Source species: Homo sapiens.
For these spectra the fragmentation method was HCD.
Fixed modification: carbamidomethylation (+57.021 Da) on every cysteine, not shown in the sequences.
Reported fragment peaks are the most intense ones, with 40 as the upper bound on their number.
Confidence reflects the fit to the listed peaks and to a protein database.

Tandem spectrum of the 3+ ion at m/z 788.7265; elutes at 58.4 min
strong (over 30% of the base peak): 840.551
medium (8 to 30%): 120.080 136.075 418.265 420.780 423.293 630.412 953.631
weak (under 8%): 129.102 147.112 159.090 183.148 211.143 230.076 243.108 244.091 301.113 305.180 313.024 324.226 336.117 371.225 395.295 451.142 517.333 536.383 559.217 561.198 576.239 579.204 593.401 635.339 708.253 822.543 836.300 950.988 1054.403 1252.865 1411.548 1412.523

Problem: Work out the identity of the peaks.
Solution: 147.112 y1 | 305.180 y3 | 418.265 y4 | 517.333 y5 | 630.412 y6 | 840.551 y8 | 420.780 y8^2+ | 953.631 y9 | 336.117 b3 | 451.142 b4 | 579.204 b5 | 708.253 b6 | 836.300 b7 | 1054.403 b9 | 1411.548 b12 | 129.102 y1-H2O | 822.543 y8-H2O | 561.198 b5-H2O | 183.148 internal IP-CO | 211.143 internal IP | 230.076 internal DN | 243.108 internal NQ | 244.091 internal DQ | 301.113 internal ADN | 324.226 internal IPL | 371.225 internal VIGT | 423.293 internal PLLV | 593.401 internal PLLVIG | 120.080 immonium F | 136.075 immonium Y

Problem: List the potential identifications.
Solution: GDYDQEQFADNQIPLLVIGTK
Probability correct: 0.99

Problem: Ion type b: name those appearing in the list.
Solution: b3, b4, b5, b6, b7, b9 and b12.

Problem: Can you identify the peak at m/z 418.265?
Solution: m/z 418.265 is y4: the last 4 residues (IGTK), charge 1+.